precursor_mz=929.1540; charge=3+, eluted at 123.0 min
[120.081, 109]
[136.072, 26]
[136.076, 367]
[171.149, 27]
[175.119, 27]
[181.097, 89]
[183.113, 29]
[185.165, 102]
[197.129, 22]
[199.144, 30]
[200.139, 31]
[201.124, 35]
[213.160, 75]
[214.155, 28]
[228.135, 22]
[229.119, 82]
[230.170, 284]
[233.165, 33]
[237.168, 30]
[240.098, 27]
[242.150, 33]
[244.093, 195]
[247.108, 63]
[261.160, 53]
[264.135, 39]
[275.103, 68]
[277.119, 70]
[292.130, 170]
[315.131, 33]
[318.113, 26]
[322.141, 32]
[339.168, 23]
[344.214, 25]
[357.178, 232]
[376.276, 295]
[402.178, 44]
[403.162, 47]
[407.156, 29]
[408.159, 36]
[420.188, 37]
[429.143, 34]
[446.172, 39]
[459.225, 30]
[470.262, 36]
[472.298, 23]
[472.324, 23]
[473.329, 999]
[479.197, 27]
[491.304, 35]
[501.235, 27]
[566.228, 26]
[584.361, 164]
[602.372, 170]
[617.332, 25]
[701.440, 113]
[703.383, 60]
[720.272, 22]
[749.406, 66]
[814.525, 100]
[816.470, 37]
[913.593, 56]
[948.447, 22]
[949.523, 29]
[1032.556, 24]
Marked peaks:
- 376.276: y1 +K(tmt)
- 473.329: y2 +P
- 237.168: y2++
- 602.372: y3 +E
- 701.440: y4 +V
- 814.525: y5 +L
- 913.593: y6 +V
- 229.119: b2 +LD
- 357.178: b3 +Q
- 470.262: b4 +L
- 617.332: b5 +F
- 948.447: b8 +EMA
- 584.361: y3-H2O
- 339.168: b3-H2O
- 201.124: a2
- 171.149: internal VV-CO
- 185.165: internal VL-CO
- 199.144: internal VV
- 200.139: internal QV-CO
- 213.160: internal VL
- 214.155: internal QL-CO
- 228.135: internal QV
- 233.165: internal LF-CO
- 242.150: internal QL
- 244.093: internal DQ
- 261.160: internal LF
- 264.135: internal QY-CO
- 277.119: internal FE
- 292.130: internal QY
- 315.131: internal ADQ
- 318.113: internal MAD
- 407.156: internal DQY
- 408.159: internal FEM
- 420.188: internal QYQ
- 446.172: internal MADQ
- 479.197: internal FEMA
- 120.081: Imm-F
- 136.076: Imm-Y
- 230.170: whole tag
Best candidate: LDQLFEMADQYQYQVVLVEPK(tmt), probability 99%
Elemental formula: C125[13C]4H198N27[15N]O38S; Calculated mass: 2784.4247 Da; Explained intensity: 82%; Source protein: 2',3'-cyclic-nucleotide 3'-phosphodiesterase (Cnp, P16330); Protein's organism: Mus musculus; Precursor neutral mass: 2784.440 Da; Order taken from the database: L1-D2, E6-A8, D9-V15

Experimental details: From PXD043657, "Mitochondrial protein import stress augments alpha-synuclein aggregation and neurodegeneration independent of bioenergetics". Organism(s): Mus musculus. Mouse model of Parkinson disease expressing A53T alpha-synuclein was compared with the same model carrying a mild mitochondrial protein import clogger (Ant1 mutant). Detergent-insoluble fractions of spinal cord were analysed by TMT proteomics to find co-aggregating mitochondrial proteins. Peptides were produced with trypsin as the protease. MS instrument: Orbitrap Fusion Lumos.